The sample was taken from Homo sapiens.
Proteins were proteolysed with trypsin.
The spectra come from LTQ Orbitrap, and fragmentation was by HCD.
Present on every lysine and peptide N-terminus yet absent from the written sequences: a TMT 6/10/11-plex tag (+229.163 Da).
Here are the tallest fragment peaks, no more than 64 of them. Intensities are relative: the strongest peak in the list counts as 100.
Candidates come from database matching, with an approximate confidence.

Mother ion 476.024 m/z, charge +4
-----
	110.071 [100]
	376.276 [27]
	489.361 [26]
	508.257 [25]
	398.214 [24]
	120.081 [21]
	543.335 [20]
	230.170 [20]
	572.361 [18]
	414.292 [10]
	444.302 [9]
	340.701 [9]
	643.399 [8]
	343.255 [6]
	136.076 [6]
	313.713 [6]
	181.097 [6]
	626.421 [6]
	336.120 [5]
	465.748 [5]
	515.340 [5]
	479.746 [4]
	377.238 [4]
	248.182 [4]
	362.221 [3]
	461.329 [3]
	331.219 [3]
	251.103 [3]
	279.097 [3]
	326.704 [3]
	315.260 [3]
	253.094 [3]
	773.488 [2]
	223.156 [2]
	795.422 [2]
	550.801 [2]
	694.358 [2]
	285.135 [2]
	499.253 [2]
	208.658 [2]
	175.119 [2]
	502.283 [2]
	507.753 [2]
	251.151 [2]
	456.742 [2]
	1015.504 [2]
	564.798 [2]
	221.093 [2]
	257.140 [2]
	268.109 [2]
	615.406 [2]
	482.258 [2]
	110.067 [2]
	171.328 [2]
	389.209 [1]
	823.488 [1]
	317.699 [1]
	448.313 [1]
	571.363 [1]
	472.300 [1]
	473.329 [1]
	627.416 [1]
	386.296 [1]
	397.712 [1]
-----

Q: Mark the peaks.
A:
376.28  y1
489.36  y2
626.42  y3
313.71  y3++
773.49  y4
472.30  y6++
343.26  b1
414.29  b2
543.34  b3
340.70  b4++
795.42  b5
398.21  b5++
479.75  b6++
1015.50  b7
508.26  b7++
564.80  b8++
389.21  b5-H2O++
499.25  b7-H2O++
315.26  a1
386.30  a2
515.34  a3
221.09  int. YG
223.16  int. HL-CO
251.10  int. DY-CO
251.15  int. HL
253.09  int. HD
257.14  int. FH-CO
279.10  int. DY
285.14  int. FH
336.12  int. DYG
110.07  immonium H
120.08  immonium F
136.08  immonium Y
230.17  whole tag

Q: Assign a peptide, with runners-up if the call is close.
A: LAEHDYGLFHLK, secure

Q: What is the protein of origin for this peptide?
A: Protein virilizer homolog (VIRMA, Q69YN4), residues 1354 to 1365.

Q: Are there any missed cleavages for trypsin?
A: No.